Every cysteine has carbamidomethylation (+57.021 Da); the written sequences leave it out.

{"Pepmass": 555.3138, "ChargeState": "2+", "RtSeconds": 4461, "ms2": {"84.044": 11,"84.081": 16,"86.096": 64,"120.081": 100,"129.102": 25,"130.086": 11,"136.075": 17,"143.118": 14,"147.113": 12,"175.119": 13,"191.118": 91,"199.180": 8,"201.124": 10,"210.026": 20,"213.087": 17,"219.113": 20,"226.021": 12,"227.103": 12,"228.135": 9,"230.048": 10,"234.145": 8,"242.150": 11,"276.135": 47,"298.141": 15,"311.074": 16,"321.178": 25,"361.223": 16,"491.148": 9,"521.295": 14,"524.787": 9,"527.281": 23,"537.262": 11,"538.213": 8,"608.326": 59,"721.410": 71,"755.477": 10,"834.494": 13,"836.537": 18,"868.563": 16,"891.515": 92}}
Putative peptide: AFGLLSSISSK [0.99]
Modified residues: none
Elemental formula: C50H84N12O16
Calculated mass: 1108.6128 Da
Intensity explained: 69%
Backbone bonds with an ion: 8 of 10
Ions assigned: imm F = 120.08; y9 = 891.52; a2 = 191.12; y7 = 721.41; imm L/I = 86.10; y6 = 608.33; b3 = 276.14; y1-H2O = 129.10; y3 = 321.18; b2 = 219.11; imm K-NH3 = 84.08; y5 = 521.30; y8 = 834.49; y1 = 147.11; y1-NH3 = 130.09; int(LS) = 201.12; y2 = 234.15

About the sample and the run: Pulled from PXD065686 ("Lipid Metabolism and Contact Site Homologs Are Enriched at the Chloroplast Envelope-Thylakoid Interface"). Taxon: Lathyrus oleraceus. Sample conditions: material: chloroplast membrane fraction; extract: sucrose gradient membrane fraction, in-gel tryptic digest. Enzyme used for proteolysis: trypsin. Acquisition instrument: Orbitrap Eclipse.